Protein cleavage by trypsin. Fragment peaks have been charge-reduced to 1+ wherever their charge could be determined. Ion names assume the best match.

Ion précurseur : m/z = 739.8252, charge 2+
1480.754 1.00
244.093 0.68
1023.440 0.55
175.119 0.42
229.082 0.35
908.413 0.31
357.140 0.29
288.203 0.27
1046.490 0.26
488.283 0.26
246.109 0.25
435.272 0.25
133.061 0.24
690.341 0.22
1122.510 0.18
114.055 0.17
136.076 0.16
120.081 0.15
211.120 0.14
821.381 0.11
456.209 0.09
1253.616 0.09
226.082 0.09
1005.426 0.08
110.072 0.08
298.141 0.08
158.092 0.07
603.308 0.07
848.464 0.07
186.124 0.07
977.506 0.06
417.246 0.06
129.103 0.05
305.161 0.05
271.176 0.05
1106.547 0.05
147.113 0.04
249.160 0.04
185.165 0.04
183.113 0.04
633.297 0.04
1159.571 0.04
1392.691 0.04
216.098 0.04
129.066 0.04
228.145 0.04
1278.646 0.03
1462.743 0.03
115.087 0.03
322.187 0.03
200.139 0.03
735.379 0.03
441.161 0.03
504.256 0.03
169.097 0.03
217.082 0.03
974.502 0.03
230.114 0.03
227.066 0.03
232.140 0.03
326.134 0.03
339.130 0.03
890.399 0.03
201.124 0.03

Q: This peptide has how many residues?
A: The peptide has 13 residues.

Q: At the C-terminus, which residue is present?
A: Arginine, written R.

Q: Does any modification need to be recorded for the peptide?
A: Yes, acetylation on the N-terminus.

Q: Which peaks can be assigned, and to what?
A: 175.119 (y1+) | 288.203 (y2+) | 417.246 (y3+) | 488.283 (y4+) | 603.308 (y5+) | 690.341 (y6+) | 821.381 (y7+) | 908.413 (y8+) | 1023.440 (y9+) | 1122.510 (y10+) | 114.055 (b1+) | 229.082 (b2+) | 357.140 (b3+) | 456.209 (b4+) | 158.092 (y1-NH3+) | 271.176 (y2-NH3+) | 890.399 (y8-H2O+) | 1005.426 (y9-H2O+) | 339.130 (b3-H2O+) | 216.098 (int. DQ-CO) | 244.093 (int. DQ)

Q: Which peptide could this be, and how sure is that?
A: [Acetyl]-ADQVDSMSDAELR 99%

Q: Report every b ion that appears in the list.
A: b1, b2, b3 and b4.